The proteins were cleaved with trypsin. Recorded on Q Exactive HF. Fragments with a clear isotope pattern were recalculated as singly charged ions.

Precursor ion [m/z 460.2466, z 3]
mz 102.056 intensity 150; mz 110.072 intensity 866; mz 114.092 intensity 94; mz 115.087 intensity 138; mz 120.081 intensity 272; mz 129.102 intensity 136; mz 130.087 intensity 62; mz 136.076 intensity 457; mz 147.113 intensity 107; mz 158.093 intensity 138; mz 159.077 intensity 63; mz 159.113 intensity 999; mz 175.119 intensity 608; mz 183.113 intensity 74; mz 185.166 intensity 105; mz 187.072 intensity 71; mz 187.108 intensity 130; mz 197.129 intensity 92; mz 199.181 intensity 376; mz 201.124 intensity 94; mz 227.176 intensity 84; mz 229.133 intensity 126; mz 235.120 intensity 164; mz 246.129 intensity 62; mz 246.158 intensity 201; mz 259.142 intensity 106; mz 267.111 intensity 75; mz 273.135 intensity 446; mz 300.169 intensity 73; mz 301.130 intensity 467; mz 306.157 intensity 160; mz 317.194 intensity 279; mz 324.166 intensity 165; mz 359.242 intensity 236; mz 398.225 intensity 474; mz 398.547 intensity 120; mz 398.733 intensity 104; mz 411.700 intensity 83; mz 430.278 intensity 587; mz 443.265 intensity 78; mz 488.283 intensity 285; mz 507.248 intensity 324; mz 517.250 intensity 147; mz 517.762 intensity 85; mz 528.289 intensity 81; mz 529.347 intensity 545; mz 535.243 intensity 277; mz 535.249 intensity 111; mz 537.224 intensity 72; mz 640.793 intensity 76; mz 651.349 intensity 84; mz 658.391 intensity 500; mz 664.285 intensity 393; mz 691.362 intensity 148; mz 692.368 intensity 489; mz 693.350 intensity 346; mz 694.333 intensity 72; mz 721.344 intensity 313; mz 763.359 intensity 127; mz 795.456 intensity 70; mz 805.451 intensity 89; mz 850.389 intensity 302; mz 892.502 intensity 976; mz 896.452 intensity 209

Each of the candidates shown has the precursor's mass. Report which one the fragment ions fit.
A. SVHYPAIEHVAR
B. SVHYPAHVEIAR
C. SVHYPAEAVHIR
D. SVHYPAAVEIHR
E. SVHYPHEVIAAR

E.

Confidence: near certain
Assignments: 159.113 a2, 892.502 y8, 110.072 H immonium, 175.119 y1, 430.278 y4, 529.347 y5, 658.391 y6, 398.225 y7(2+), 301.130 internal-HY, 136.076 Y immonium, 273.135 internal-HY-CO, 693.350 a6, 721.344 b6, 850.389 b7, 317.194 y3, 535.243 internal-HYPH, 246.158 y2, 324.166 b3, 235.120 internal-PH, 306.157 b3-H2O, 102.056 E immonium, 158.093 y1-NH3, 187.108 b2, 229.133 y2-NH3, 528.289 y9(2+), 267.111 internal-HE, 300.169 y3-NH3, 795.456 y7